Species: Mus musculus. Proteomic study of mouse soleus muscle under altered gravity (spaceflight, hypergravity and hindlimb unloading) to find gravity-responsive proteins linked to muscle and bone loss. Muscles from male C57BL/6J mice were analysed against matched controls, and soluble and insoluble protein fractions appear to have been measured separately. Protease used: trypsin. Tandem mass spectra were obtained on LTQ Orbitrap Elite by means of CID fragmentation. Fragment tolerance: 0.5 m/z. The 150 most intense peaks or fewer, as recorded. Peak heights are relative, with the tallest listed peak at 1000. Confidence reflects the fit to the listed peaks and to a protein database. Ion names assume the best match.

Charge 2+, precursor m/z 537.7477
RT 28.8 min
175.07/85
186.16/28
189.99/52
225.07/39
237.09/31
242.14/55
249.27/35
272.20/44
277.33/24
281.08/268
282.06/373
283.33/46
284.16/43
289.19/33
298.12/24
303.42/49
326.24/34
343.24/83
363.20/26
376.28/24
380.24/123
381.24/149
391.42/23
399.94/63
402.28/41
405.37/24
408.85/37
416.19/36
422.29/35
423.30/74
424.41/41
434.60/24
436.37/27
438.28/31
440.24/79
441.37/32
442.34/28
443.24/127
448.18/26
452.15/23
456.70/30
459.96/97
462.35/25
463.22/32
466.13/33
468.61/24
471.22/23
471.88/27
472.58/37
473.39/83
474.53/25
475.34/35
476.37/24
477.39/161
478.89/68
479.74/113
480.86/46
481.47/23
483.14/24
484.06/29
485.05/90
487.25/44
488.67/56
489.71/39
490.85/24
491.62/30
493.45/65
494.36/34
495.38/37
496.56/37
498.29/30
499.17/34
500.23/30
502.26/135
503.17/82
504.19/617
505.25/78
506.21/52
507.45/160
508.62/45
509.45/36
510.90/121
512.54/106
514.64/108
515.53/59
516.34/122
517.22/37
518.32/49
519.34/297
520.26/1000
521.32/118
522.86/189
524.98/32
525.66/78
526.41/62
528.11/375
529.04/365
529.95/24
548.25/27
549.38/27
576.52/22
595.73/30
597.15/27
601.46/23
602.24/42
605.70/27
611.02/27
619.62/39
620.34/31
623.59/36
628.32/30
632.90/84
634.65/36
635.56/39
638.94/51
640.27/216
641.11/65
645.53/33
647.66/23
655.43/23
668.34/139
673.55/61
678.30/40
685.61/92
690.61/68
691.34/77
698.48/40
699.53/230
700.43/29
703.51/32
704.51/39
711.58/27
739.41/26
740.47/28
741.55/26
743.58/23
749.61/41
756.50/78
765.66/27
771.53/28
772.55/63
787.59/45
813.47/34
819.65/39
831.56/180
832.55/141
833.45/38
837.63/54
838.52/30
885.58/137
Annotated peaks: 175.07 is y1 +R; 402.28 is y3 +VQ; 473.39 is y4 +A; 699.53 is y6 +PE; 885.58 is y8 +EG; 443.24 is y8++; 189.99 is b1 +[+42.0106]-M[+15.9949]; 474.53 is y4 isotope; 700.43 is y6 isotope
Peptide: [+42.0106]-M[+15.9949]EGPEAVQR (90%)
Molecular formula: C43H71N13O17S
Mass error: -0.3 ppm
Share of listed intensity explained: 7%
Backbone bonds with an ion: 5 of 8
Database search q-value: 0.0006
Protein match: Ankyrin repeat domain-containing protein 2 (Ankrd2, Q9WV06)
Residues: 1-9
Protein's organism: Mus musculus
Measured neutral mass: 1073.481 Da
Residues the ladder does not order: E2-G3, P4-E5, V7-Q8